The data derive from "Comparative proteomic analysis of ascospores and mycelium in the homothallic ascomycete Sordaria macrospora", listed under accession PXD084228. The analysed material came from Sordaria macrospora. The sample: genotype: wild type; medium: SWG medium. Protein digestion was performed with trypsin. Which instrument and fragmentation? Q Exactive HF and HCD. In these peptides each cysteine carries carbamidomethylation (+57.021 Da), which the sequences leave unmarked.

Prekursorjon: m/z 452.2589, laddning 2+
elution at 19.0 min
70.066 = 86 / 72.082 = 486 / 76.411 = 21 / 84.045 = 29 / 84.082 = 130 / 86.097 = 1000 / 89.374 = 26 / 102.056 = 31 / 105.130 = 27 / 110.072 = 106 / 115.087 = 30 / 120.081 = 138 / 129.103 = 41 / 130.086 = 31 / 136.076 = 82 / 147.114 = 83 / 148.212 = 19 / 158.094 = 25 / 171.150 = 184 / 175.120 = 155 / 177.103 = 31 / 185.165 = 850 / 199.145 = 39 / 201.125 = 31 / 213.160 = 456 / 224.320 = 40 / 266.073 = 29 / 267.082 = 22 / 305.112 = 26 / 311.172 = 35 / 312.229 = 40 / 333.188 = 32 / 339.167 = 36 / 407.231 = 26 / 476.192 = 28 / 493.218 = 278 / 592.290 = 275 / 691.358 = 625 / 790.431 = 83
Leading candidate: LVVVCSAR
How sure: 99%
Other candidates: n/a
Modifications: only the fixed ones; Calculated monoisotopic mass: 902.5008 Da; Error: +2.7 ppm; Protein match: Aspartokinase (SMACR_04468, A0A8S8ZZG5); Organism: Sordaria macrospora; Stretches of unproven order: S6-A7
Marked peaks: 72.082 (imm. V); 86.097 (imm. L/I); 158.094 (y1-17); 171.150 (int VV-28); 175.120 (y1); 185.165 (a2); 199.145 (int VV); 213.160 (b2); 312.229 (b3); 333.188 (y3); 476.192 (y4-17); 493.218 (y4); 592.290 (y5); 691.358 (y6); 790.431 (y7)